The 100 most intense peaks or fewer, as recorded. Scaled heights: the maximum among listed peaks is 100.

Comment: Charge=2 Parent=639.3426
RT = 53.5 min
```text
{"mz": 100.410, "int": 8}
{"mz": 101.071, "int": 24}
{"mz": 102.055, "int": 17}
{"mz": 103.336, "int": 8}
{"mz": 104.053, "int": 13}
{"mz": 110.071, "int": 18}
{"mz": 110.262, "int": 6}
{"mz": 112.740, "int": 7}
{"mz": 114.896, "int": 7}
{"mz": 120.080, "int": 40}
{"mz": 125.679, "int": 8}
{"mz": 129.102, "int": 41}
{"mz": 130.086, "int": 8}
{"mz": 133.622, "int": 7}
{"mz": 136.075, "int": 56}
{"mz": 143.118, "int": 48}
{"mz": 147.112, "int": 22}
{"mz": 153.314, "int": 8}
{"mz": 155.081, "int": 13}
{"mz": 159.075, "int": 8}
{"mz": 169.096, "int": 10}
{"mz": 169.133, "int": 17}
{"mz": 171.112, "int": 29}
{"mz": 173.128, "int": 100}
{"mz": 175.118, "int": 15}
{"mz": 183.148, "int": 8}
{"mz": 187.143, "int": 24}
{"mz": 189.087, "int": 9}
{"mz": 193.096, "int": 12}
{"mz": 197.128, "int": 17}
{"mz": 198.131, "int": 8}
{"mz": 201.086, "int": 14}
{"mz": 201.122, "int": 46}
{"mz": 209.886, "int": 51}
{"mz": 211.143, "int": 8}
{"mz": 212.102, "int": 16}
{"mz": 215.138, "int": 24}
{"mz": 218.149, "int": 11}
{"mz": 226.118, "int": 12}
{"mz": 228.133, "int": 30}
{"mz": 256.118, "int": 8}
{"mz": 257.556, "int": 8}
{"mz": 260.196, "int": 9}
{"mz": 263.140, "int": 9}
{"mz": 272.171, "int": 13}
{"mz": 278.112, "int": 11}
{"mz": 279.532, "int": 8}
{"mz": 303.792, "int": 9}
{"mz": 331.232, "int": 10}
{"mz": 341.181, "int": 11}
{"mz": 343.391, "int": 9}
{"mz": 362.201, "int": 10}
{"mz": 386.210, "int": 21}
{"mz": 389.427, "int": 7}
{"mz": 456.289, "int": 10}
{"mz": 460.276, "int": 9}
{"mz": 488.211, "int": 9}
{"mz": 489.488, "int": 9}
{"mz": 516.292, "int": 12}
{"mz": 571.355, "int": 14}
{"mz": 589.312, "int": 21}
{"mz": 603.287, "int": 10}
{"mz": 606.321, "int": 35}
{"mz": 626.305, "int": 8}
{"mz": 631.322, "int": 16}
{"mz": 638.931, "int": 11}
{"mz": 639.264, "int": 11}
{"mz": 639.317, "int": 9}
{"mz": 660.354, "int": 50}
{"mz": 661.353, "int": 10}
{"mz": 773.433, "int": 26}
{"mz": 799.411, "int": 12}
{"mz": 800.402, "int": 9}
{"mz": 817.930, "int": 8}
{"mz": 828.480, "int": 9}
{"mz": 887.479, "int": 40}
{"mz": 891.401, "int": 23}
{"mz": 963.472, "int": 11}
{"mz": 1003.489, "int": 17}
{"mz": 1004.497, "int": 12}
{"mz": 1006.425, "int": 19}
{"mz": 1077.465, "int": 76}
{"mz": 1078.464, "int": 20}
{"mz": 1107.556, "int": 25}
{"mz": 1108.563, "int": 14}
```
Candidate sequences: {"GLGYNIAEELAK": "firm"}
Elemental formula: C57H92N14O19; Theoretical neutral mass: 1276.6663 Da; Error: +3.4 ppm; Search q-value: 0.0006; Protein: Uncharacterized protein LOC116305597 (LOC116305597, A0A6P8IWC7); Residues: 11-22
Ions assigned: Imm-E = 102.055, y1-H2O = 129.102, y1-NH3 = 130.086, Imm-Y = 136.075, a2 = 143.118, y1 = 147.112, b2 = 171.112, y2-NH3 = 201.122, y2 = 218.149, b3 = 228.133, y3 = 331.232, y4 = 460.276, b5-NH3 = 488.211, y5 = 589.312, y6 = 660.354, y6 iso1 = 661.353, y7 = 773.433, y8 = 887.479, y10 = 1107.556, y10 iso1 = 1108.563

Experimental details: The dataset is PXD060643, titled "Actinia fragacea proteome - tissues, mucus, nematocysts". The biological source of the sample is Actinia fragacea. Recorded for this sample: extract: SDT buffer protein extract, trypsin digest. Protease for the digest: trypsin. Acquisition was done on Q Exactive HF.